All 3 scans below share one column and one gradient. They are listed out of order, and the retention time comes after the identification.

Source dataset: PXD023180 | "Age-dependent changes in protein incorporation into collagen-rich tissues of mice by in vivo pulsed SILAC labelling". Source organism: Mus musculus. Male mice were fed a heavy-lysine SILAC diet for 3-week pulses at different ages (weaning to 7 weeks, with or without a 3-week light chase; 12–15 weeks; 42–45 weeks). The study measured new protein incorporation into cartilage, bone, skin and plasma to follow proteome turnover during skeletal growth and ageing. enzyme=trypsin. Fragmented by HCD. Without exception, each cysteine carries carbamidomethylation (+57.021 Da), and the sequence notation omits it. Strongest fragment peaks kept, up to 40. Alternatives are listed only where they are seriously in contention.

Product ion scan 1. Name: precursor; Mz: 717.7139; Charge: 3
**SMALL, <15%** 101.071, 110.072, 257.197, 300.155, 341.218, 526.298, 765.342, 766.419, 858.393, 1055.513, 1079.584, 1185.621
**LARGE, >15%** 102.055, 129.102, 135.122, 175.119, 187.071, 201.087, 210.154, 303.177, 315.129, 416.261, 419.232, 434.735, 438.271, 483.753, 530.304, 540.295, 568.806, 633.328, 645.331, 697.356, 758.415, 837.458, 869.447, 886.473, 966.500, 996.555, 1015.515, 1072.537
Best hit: KKHADSVAELGEQIDNLQR (confidence 90%)
Peak identities:
101.071	immonium Q
102.055	immonium E
110.072	immonium H
129.102	b2 2+
175.119	y1
187.071	internal AD
201.087	internal AE
257.197	b2
300.155	internal VAE
303.177	y2
315.129	internal GEQ
416.261	y3
419.232	b8 2+
434.735	y7-H2O 2+
483.753	b9 2+
530.304	y4
540.295	b10 2+
568.806	b11 2+
633.328	b12 2+
645.331	y5
697.356	b13 2+
758.415	y6
766.419	b7
837.458	b8
869.447	y7-NH3
886.473	y7
966.500	b9
1015.515	y8
1055.513	y9-NH3
1072.537	y9
1079.584	b10
1185.621	y10
tR = 36.3 min

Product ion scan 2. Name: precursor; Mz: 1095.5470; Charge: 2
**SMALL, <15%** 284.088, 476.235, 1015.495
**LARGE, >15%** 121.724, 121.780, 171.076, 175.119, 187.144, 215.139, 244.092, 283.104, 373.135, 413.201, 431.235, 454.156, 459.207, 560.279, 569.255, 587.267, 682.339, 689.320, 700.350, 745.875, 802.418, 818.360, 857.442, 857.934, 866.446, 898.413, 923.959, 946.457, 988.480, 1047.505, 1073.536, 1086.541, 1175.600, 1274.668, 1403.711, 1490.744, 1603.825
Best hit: TLEDQLSEVKTKEEEQQR (confidence 99%)
Peak identities:
175.119	y1
187.144	a2
215.139	b2
244.092	internal DQ
373.135	internal EDQ
431.235	y3
459.207	b4
560.279	y4
569.255	b5-H2O
587.267	b5
682.339	b6-H2O
689.320	y5
700.350	b6
745.875	y12 2+
802.418	y13 2+
818.360	y6
857.442	y14-H2O 2+
857.934	y14-NH3 2+
866.446	y14 2+
898.413	b8-H2O
923.959	y15 2+
946.457	y7
988.480	y16 2+
1015.495	b9
1047.505	y8
1086.541	p-H2O 2+
1175.600	y9
1274.668	y10
1403.711	y11
1490.744	y12
1603.825	y13
tR = 36.1 min

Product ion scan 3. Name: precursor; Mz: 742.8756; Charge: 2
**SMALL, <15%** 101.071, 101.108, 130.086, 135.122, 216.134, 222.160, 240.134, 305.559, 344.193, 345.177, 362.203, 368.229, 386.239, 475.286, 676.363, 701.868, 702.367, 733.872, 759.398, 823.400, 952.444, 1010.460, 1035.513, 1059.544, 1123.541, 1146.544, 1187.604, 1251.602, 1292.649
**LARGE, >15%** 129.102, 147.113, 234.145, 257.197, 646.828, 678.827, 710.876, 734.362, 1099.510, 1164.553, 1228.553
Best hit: KKEFEM[+15.9949]SNLQSK (confidence 99%)
Peak identities:
101.071	immonium Q
101.108	a1
129.102	y1-H2O
130.086	y1-NH3
147.113	y1
216.134	y2-H2O
234.145	y2
257.197	b2
344.193	y3-H2O
345.177	y3-NH3
362.203	y3
368.229	b3-H2O
386.239	b3
475.286	y4
646.828	y11-CH4SO 2+
676.363	y6
678.827	y11 2+
710.876	p-CH4SO 2+
733.872	p-H2O 2+
734.362	p-NH3 2+
759.398	y7-CH4SO
823.400	y7
952.444	y8
1010.460	b8
1035.513	y9-CH4SO
1059.544	b9-CH4SO
1099.510	y9
1123.541	b9
1164.553	y10-CH4SO
1187.604	b10-CH4SO
1228.553	y10
1251.602	b10
1292.649	y11-CH4SO
tR = 22.2 min